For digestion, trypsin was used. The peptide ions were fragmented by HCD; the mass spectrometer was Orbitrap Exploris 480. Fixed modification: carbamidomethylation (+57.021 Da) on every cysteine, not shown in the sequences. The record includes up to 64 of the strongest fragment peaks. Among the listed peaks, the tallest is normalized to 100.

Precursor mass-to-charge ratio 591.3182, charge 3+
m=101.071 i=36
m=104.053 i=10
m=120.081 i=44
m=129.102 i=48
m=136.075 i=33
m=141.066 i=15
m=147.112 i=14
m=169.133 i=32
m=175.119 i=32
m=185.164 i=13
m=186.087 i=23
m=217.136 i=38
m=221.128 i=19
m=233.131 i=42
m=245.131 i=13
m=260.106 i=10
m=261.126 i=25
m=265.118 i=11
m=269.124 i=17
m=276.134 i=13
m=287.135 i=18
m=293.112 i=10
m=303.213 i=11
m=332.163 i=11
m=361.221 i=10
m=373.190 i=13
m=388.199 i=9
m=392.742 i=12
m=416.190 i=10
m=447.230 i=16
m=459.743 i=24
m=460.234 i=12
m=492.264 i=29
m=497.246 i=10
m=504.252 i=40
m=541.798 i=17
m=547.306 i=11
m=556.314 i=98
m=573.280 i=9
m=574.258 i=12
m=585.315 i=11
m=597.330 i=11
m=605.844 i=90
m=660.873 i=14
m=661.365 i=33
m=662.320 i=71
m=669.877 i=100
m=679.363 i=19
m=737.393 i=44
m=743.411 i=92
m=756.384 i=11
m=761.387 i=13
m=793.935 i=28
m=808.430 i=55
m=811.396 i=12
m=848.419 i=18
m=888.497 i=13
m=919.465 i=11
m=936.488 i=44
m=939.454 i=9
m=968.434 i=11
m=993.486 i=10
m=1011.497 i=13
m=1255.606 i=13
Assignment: GGATFQVPTEIRPDRK
Match confidence: high
Alternatives: none close
Modified residues: none | Elemental formula: C77H126N24O24 | Precursor error: -2.8 ppm
Ions assigned: 101.071 [imm(Q)] | 120.081 [imm(F)] | 129.102 [y1-H2O] | 147.112 [y1] | 186.087 [b3] | 269.124 [b4-H2O] | 287.135 [b4] | 303.213 [y2] | 392.742 [y6++] | 416.190 [b5-H2O] | 547.306 [y9-H2O++] | 556.314 [y9++] | 585.315 [p-H2O+++] | 597.330 [y10-NH3++] | 605.844 [y10++] | 660.873 [y11-H2O++] | 661.365 [y11-NH3++] | 669.877 [y11++] | 743.411 [y12++] | 793.935 [y13++]